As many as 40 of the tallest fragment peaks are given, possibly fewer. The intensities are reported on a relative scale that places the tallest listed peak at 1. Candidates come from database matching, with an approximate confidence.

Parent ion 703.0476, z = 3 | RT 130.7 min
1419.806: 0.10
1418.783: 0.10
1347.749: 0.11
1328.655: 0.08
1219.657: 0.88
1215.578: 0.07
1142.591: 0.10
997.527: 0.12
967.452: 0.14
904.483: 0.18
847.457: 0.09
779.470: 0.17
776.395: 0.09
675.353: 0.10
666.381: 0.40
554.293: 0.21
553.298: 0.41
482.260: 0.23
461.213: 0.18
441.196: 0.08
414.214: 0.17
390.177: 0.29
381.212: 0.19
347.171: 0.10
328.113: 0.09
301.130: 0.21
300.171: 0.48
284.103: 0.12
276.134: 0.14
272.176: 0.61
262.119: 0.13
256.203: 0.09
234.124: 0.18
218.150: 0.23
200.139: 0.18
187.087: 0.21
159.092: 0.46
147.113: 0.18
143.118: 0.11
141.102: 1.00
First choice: IWNFQAKPDDLLIATYAK
Estimated probability: 0.99
Elemental formula: C100H151N23O27; Theoretical neutral mass: 2106.1150 Da; Precursor mass error: +2.8 ppm; Matched intensity: 75%; Neutral mass: 2106.121 Da; Order not shown by the fragments: F4-Q5, P8-D10
Annotated peaks:
* 147.113 = y(1)
* 159.092 = W immonium
* 200.139 = y(2)-H2O
* 218.150 = y(2)
* 234.124 = internal NF-CO
* 262.119 = internal NF
* 272.176 = a(2)
* 276.134 = internal FQ
* 300.171 = b(2)
* 301.130 = internal WN
* 328.113 = internal PDD
* 347.171 = internal FQA
* 381.212 = y(3)
* 390.177 = internal NFQ
* 414.214 = b(3)
* 441.196 = internal PDDL
* 461.213 = internal NFQA
* 482.260 = y(4)
* 553.298 = y(5)
* 666.381 = y(6)
* 779.470 = y(7)
* 847.457 = y(15)^2
* 904.483 = y(16)^2
* 997.527 = y(17)^2
* 1215.578 = b(10)
* 1219.657 = y(11)
* 1328.655 = b(11)
* 1347.749 = y(12)
* 1418.783 = y(13)

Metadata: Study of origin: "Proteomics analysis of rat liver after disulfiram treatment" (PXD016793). Organism of origin: Rattus norvegicus. Proteins were cut into peptides with trypsin. Acquisition details: instrument Q Exactive, fragmentation HCD.